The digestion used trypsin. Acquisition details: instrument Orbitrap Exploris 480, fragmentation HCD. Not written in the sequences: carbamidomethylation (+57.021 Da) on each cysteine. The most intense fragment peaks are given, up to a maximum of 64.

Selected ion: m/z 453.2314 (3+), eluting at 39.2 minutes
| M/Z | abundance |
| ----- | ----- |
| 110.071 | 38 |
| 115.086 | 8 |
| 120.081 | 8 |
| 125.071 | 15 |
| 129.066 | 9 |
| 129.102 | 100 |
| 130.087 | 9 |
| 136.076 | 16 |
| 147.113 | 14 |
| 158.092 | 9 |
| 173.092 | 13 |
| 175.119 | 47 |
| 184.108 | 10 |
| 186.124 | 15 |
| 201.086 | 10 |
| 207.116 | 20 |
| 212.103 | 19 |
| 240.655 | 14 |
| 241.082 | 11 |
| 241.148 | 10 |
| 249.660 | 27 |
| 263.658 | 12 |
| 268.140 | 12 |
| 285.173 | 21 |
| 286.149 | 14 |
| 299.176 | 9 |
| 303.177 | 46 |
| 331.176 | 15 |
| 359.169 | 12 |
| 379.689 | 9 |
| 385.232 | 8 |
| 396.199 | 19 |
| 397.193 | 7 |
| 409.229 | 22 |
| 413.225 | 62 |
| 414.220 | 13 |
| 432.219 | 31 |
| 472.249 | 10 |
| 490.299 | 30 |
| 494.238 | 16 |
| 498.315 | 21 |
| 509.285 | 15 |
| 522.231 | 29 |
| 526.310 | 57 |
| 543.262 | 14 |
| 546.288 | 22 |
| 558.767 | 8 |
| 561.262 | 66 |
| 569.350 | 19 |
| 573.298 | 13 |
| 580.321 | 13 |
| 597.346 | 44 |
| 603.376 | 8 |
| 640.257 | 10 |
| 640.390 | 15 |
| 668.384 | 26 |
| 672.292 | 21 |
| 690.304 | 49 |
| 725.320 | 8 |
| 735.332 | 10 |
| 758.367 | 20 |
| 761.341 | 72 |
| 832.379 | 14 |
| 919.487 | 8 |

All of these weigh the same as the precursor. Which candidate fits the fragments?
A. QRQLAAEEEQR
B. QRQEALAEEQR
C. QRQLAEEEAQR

The answer is A. Matching b and y ions: 14 for A, 7 for B and 11 for C.

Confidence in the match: firm, 99%
Peak labels: 175.119: y1 +R | 303.177: y2 +Q | 432.219: y3 +E | 561.262: y4 +E | 690.304: y5 +E | 761.341: y6 +A | 832.379: y7 +A | 413.225: b3 +QRQ | 207.116: b3^2 | 526.310: b4 +L | 263.658: b4^2 | 597.346: b5 +A | 299.176: b5^2 | 668.384: b6 +A | 158.092: y1-NH3 | 286.149: y2-NH3 | 672.292: y5-H2O | 268.140: b2-NH3 | 396.199: b3-NH3 | 509.285: b4-NH3 | 580.321: b5-NH3 | 385.232: a3 | 498.315: a4 | 569.350: a5 | 640.390: a6 | 173.092: internal AE-CO | 201.086: internal AE